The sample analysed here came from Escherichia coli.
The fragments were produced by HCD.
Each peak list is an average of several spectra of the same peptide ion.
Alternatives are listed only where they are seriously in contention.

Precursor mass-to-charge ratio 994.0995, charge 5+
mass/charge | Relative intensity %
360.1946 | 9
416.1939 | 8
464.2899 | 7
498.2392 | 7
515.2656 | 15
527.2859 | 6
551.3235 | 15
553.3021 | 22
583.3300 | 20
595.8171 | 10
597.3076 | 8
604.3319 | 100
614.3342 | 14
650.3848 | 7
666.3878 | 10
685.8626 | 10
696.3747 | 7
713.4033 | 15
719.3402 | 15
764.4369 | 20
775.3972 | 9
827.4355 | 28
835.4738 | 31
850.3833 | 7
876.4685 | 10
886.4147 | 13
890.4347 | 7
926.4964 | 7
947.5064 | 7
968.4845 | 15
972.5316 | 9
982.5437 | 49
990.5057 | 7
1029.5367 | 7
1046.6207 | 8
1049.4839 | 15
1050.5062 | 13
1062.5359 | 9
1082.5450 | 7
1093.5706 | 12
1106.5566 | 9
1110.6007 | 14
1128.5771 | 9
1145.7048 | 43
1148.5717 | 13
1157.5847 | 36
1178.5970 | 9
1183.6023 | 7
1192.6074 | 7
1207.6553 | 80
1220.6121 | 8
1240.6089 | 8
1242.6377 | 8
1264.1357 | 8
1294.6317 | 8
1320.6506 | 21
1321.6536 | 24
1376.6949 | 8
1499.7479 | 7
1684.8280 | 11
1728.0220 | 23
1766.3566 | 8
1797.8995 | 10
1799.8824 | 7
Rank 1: VQPFGN[Deamidated]VVVYADMTGKEVIDYLTAVAQMKPDSGAYPQFANVSFVAK (strong)
Modifications: deamidation on N6 | Theoretical neutral mass: 4965.4609 Da | Share of listed intensity explained: 43% | Bonds covered: 14 of 45 | Species: Escherichia coli | Order taken from the database: V1-V18, I19-D20, Y21-L22, T23-V25, A26-K29, P30-A34, F43-K46
What each peak is:
464.2899  y4
551.3235  y5
595.8171  y11-NH3++
604.3319  y11++
650.3848  y6
685.8626  y12++
764.4369  y7
835.4738  y8
890.4347  y17-H2O++
968.4845  b18++
982.5437  y9
990.5057  prec-H2O^5
1082.5450  b20++
1093.5706  y10-NH3
1110.6007  y10
1128.5771  y21++
1207.6553  y11
1220.6121  b22++
1264.1357  y24++
1797.8995  y17